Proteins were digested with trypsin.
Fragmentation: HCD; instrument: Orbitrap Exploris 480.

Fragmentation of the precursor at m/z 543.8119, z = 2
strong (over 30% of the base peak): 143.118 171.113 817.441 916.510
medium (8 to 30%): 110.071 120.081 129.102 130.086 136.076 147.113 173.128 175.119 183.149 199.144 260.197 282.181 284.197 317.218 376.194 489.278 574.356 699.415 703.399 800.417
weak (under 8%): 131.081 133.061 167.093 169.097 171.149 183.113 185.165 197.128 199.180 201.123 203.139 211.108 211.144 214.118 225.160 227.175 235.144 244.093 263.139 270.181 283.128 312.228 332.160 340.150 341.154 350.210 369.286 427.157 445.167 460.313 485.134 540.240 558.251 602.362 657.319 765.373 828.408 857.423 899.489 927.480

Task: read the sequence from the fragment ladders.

Precursor at m/z 543.8119 and 2+, hence neutral mass 1085.609 Da.

y series | from C-terminus | start H2O + H+ (19.018):
y1 147.113: +128.095 = K
y2 260.197: +113.084 = L/I
y4 460.313: +200.116 = a gap that may be L/I + S, or T + V (this step gives no order)
y5 574.356: +114.043 = N
y6 703.399: +129.043 = E
y7 817.441: +114.042 = N
y8 916.510: +99.069 = V
From the last y ion up to MH+: 170.11 = a gap that may be A + V, or G + L/I (this step gives no order)

The b series goes from the N-terminus, and its starting value is a proton (1.007):
b2 171.113: +170.106 = a gap that may be A + V, or G + L/I (this step gives no order)
b3 270.181: +99.068 = V

So far the sequence reads [gap 170.106]VNEN[gap 200.116]LK, with masses in place of the unread parts. L is written for L/I.

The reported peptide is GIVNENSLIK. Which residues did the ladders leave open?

Gap 170.106 -> GI (170.106)
Gap 200.116 -> SL (200.116)
Peptide mass: 1085.608 Da (calculated).

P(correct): 99%
Explained peaks: 129.102 is y1-H2O+, 130.086 is y1-NH3+, 143.118 is a2+, 147.113 is y1+, 171.113 is b2+, 173.128 is int SL-CO, 183.113 is int SL-H2O, 199.180 is int LI-CO, 201.123 is int SL, 214.118 is int VN, 227.175 is int LI, 244.093 is int NE, 260.197 is y2+, 270.181 is b3+, 445.167 is int NENS, 460.313 is y4+, 574.356 is y5+, 703.399 is y6+, 800.417 is y7-NH3+, 817.441 is y7+, 899.489 is y8-NH3+, 916.510 is y8+